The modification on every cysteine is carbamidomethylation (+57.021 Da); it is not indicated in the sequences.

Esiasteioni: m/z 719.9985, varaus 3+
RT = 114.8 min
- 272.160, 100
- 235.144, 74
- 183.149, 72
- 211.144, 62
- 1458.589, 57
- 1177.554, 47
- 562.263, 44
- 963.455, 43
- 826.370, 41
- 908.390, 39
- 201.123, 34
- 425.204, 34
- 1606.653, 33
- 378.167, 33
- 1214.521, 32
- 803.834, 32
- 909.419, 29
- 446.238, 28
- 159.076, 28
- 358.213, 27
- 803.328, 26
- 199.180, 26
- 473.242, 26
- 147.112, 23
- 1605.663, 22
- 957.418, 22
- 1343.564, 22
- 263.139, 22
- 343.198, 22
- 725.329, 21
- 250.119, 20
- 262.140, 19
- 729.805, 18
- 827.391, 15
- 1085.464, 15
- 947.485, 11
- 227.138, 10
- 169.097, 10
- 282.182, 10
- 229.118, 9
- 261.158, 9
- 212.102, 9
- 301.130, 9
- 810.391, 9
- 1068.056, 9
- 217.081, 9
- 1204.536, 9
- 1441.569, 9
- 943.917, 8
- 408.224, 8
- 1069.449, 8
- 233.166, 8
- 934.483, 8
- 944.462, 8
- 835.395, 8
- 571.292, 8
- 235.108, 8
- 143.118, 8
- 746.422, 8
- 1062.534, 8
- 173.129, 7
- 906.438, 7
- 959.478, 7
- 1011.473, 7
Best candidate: TGIAPLFN[Deamidated]EEQMTYHYDK
Match confidence: secure
Formula: C97H140N22O32S | Theoretical neutral mass: 2156.9725 Da | Intensity explained: 62% | Neutral mass: 2156.974 Da
Ion assignments:
147.112,y1+ +K
262.140,y2+ +D
425.204,y3+ +Y
562.263,y4+ +H
725.329,y5+ +Y
826.370,y6+ +T
957.418,y7+ +M
1085.464,y8+ +Q
1214.521,y9+ +E
1343.564,y10+ +E
1458.589,y11+ +N[Deamidated]
729.805,y11++
1605.663,y12+ +F
803.328,y12++
908.390,y14++ +PL
943.917,y15++ +A
159.076,b2+ +TG
272.160,b3+ +I
343.198,b4+ +A
944.462,b9+
1441.569,y11-NH3+
169.097,internal AP
183.149,internal PL-CO
211.144,internal PL
233.166,internal LF-CO
261.158,internal LF
282.182,internal IAP
301.130,internal YH
358.213,internal PLF
473.242,internal PLFN[Deamidated]
803.834,y12++ isotope
1606.653,y12+ isotope

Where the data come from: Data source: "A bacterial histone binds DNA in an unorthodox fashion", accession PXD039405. The sample: organism: Bdellovibrio bacteriovorus; material: cells; extract: whole cell extract; method: Q Exactive, HCD, 120 min gradient. Proteolytic enzyme: trypsin. Fragmentation by HCD.